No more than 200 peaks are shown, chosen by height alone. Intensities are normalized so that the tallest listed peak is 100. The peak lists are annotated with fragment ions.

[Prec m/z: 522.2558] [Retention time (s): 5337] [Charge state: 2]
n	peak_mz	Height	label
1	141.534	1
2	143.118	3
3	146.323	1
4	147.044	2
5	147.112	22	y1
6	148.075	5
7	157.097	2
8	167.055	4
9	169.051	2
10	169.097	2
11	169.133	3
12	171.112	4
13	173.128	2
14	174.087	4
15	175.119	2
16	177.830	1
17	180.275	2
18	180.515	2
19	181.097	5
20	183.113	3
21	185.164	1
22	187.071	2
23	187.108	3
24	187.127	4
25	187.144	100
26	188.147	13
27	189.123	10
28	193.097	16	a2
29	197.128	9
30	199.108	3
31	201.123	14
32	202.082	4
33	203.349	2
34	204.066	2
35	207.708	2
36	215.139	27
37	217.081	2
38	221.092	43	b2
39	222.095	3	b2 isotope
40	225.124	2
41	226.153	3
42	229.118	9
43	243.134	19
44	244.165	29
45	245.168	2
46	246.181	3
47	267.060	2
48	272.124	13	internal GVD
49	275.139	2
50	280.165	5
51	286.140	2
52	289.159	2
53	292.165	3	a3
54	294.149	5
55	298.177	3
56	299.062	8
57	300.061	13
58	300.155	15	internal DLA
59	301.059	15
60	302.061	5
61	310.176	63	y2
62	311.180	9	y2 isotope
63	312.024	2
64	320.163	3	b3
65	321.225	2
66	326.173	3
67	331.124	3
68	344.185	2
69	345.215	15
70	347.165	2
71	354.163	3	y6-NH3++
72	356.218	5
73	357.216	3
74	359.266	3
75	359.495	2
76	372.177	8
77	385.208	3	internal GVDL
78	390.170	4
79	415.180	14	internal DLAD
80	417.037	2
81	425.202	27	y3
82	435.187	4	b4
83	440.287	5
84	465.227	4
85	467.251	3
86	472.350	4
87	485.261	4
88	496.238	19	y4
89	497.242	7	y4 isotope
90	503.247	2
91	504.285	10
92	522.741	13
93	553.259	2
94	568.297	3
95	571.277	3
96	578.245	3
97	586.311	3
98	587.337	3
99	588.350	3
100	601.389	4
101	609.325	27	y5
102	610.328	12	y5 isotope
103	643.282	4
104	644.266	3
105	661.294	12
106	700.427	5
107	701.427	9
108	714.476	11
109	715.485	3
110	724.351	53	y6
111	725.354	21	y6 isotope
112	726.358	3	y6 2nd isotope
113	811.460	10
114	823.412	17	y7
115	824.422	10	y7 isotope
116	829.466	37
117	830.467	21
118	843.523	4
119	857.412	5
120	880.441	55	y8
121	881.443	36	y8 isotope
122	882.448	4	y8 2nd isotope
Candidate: YGVDLADYK, probability 99%
Monoisotopic mass: 1042.4971 Da | Share of listed intensity explained: 45% | Bond coverage: 8 of 8 | Taxon: Bdellovibrio bacteriovorus | Neutral mass: 1042.497 Da

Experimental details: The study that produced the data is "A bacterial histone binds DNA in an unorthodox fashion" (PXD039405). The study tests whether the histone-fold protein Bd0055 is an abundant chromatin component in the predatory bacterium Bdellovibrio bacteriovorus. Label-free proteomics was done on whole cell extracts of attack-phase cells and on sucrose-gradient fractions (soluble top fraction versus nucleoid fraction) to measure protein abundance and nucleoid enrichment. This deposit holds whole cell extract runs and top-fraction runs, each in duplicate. Sample conditions: organism: Bdellovibrio bacteriovorus; material: cells; extract: whole cell extract; method: Q Exactive, HCD, 120 min gradient. Digestion protease: trypsin. Acquired with HCD fragmentation.